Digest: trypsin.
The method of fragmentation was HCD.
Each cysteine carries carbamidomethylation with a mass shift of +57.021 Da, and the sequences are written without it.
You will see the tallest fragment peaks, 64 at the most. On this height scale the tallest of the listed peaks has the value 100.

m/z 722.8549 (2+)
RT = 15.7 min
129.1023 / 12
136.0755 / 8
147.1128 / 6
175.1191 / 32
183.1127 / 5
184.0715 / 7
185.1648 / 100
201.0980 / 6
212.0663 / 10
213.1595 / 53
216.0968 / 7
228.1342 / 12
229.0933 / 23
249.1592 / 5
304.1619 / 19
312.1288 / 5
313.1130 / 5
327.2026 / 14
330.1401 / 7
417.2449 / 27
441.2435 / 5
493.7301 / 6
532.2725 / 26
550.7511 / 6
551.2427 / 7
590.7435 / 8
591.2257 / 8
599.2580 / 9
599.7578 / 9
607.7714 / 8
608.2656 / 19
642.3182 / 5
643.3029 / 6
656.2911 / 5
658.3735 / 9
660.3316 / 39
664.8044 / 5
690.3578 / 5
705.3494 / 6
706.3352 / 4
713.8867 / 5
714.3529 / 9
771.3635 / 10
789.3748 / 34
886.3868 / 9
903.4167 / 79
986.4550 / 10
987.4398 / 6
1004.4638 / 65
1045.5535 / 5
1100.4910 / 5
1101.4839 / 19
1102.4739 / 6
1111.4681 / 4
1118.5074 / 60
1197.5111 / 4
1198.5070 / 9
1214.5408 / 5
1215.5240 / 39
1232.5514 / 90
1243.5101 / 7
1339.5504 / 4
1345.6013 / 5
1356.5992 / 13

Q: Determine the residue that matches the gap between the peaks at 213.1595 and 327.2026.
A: The gap amounts to 114.0431; the matching residue is asparagine (N) at residue mass 114.0429.

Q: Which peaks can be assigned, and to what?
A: y1 +R = 175.1191 | y2 +E = 304.1619 | y3 +L = 417.2449 | y4 +D = 532.2725 | y5 +Q = 660.3316 | y6 +E = 789.3748 | y7 +N = 903.4167 | y8 +T = 1004.4638 | y9 +N = 1118.5074 | y10 +N = 1232.5514 | b2 +VL = 213.1595 | b3 +N = 327.2026 | b4 +N = 441.2435 | y5-H2O = 642.3182 | y5-NH3 = 643.3029 | y6-H2O = 771.3635 | y7-NH3 = 886.3868 | y8-H2O = 986.4550 | y8-NH3 = 987.4398 | y8-H2O^2+ = 493.7301 | y9-H2O = 1100.4910 | y9-NH3 = 1101.4839 | y9-H2O^2+ = 550.7511 | y9-NH3^2+ = 551.2427 | y10-H2O = 1214.5408 | y10-NH3 = 1215.5240 | y10-H2O^2+ = 607.7714 | y10-NH3^2+ = 608.2656 | y11-NH3^2+ = 664.8044 | a2 = 185.1648 | internal-NN-CO = 201.0980 | internal-NT = 216.0968 | internal-LN = 228.1342 | internal-NN = 229.0933 | internal-NNT-H2O = 312.1288 | internal-NNT = 330.1401

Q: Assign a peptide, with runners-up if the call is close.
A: {"VLNNTNEQDLER": 0.99}